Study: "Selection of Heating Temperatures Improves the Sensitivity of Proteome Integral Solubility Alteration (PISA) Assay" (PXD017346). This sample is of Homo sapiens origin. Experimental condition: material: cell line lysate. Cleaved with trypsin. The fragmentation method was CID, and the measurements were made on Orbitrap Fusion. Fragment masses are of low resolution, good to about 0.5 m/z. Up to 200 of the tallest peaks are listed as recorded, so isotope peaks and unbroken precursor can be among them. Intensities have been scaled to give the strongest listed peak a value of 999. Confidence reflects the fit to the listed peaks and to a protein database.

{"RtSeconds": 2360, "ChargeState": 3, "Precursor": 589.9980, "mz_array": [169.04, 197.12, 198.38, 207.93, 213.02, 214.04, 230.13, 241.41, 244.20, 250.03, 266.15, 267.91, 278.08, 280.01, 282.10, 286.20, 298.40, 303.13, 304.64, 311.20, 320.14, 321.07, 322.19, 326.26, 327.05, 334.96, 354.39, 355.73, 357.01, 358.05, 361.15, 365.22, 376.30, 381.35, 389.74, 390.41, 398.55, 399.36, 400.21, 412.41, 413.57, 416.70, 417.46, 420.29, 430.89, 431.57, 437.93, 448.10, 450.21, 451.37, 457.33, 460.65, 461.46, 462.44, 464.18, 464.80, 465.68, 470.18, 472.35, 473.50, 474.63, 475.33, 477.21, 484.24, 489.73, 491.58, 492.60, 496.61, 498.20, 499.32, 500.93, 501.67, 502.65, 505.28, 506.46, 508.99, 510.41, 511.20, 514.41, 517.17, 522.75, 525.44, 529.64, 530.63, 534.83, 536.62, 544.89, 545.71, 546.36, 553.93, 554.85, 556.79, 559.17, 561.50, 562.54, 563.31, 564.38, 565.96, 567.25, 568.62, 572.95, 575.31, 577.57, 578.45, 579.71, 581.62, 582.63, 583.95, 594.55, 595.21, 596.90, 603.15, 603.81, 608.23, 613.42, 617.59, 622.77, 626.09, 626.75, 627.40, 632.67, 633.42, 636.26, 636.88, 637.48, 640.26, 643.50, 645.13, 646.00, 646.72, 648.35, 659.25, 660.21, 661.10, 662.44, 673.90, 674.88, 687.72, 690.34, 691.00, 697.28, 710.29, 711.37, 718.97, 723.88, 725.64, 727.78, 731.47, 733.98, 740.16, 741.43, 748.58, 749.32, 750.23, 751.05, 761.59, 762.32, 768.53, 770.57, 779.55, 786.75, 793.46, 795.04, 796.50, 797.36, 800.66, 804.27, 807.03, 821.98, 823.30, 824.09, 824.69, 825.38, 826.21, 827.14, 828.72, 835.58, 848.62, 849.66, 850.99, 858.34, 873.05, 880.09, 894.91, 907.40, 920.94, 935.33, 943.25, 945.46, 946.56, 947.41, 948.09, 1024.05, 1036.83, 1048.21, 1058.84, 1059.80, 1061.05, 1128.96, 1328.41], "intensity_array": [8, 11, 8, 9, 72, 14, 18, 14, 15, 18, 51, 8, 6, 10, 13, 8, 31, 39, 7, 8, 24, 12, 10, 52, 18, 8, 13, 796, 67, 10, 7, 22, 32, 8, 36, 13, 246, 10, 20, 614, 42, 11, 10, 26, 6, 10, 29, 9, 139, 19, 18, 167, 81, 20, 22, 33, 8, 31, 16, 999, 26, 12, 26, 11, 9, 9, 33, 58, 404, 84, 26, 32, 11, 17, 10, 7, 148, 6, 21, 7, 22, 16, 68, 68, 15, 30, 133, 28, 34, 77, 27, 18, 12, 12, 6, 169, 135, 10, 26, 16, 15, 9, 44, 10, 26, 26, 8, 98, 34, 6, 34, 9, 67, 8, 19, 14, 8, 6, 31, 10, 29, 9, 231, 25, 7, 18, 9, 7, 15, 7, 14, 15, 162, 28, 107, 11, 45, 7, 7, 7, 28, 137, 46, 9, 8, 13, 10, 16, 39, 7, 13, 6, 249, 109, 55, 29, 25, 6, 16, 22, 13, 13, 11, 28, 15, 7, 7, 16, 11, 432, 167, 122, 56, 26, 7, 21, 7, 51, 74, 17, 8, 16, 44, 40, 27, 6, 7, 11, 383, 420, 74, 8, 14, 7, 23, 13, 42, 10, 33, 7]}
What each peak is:
303.13,y(3)
450.21,y(4)
563.31,y(5)
662.44,y(6)
749.32,y(7)
945.46,y(9)
473.50,y(9)(2+)
636.26,y(12)(2+)
498.20,b(2)
710.29,b(4)
355.73,b(4)(2+)
823.30,b(5)
412.41,b(5)(2+)
460.65,b(6)(2+)
510.41,b(7)(2+)
553.93,b(8)(2+)
660.21,b(10)(2+)
544.89,b(8)-H2O(2+)
567.25,a(3)
583.95,prec-H2O(3+)
451.37,y(4)+i
499.32,b(2)+i
711.37,b(4)+i
750.23,y(7)+i
Candidate: (tmt)-MHPDIPVSVIFGAR
Est. probability: 99%
Mods: a TMT 6/10/11-plex tag on the N-terminus; Share of listed intensity explained: 56%; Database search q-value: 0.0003; Source protein: 1-acylglycerol-3-phosphate O-acyltransferase ABHD5 (ABHD5, Q8WTS1); Location: 284-297; Organism: Homo sapiens